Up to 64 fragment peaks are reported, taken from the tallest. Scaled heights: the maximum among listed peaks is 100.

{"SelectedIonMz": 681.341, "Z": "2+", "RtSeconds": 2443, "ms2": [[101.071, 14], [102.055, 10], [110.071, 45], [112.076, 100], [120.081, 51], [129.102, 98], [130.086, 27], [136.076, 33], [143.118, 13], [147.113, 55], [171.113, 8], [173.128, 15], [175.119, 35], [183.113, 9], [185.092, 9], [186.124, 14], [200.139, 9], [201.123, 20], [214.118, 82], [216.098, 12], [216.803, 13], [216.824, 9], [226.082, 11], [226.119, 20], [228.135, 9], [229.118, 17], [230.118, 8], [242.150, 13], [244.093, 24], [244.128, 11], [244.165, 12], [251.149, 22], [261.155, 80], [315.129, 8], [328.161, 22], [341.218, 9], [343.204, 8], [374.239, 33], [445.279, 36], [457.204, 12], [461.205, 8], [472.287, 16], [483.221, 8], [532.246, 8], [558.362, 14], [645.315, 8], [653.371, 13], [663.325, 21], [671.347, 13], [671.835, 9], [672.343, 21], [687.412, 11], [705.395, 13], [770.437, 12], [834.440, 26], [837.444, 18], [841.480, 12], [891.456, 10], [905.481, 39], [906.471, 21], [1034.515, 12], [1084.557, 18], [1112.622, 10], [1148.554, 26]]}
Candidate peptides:
  GK(fo)NEAEM(ox)LAINK | 70%
  (fo)-GKNEAEM(ox)LAINK | 20%
Protein: Pyrethroid hydrolase Ces2e (Ces2e, Q8BK48) | Location: 294-305 | Observed mass: 1360.667 Da
Fragment annotation (top candidate):
ion	m/z
imm E	102.06
y1-H2O	129.10
y1-NH3	130.09
y1	147.11
a2	186.12
b2	214.12
y2-NH3	244.13
y2	261.16
int NEA	315.13
b3	328.16
y3	374.24
y4	445.28
b4	457.20
int AEM(ox)L	461.21
y5	558.36
y6	705.40
y7-CH4SO	770.44
y7	834.44
y8-CH4SO	841.48
y8	905.48
y9	1034.52
y10-CH4SO	1084.56
y10	1148.55

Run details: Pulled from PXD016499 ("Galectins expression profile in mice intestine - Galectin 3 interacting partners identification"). Species of origin: Mus musculus. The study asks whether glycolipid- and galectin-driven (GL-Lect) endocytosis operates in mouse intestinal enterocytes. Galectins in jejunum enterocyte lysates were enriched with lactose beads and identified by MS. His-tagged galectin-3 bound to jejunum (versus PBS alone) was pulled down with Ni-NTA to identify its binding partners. Experimental condition: strain: C57BL/6; material: jejunum enterocytes. Enzyme used for proteolysis: trypsin. Fragmentation by HCD.